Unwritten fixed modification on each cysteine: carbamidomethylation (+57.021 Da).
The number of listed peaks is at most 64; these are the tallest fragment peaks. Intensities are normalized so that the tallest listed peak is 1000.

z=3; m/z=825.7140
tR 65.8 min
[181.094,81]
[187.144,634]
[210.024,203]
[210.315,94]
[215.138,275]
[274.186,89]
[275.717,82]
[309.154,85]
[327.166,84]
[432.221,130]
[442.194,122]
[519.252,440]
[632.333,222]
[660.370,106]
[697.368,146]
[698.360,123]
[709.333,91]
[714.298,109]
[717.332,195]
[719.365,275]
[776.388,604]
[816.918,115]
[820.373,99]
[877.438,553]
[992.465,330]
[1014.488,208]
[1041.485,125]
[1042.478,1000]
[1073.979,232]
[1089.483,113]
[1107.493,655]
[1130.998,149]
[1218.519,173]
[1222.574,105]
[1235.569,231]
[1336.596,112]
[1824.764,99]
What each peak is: a2 (187.144); b2 (215.138); internal PTQ-H2O (309.154); internal PTQ (327.166); y3 (432.221); internal PTQD (442.194); y4 (519.252); y5 (632.333); b6 (697.368); y13 2+ (717.332); y6 (719.365); y7 (776.388); y8 (877.438); y9 (992.465); a9 (1014.488); b9 (1042.478); y19 2+ (1073.979); y10-H2O (1089.483); y10 (1107.493); y20 2+ (1130.998); y11-NH3 (1218.519); b11-H2O (1222.574); y12 (1336.596)
Assignment: TLNPRN[+0.9840]ESEPTQDDTGSLSQER
Confidence: 90%
Alternative assignments: n/a
Mass error: +1.8 ppm | Bond coverage: 13 of 21 | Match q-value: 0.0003 | Neutral mass: 2474.120 Da | Residues whose order the peaks leave open: T1-L2, P4-N6, E7-E9, T11-Q12, Q20-R22

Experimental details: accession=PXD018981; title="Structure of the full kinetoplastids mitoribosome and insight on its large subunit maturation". The study's record names Leishmania tarentolae and Trypanosoma cruzi cruzi. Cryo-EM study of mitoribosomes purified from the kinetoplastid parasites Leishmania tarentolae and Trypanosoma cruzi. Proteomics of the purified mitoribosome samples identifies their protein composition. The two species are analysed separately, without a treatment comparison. The peptides come from proteins digested with trypsin. Instrument: Q Exactive.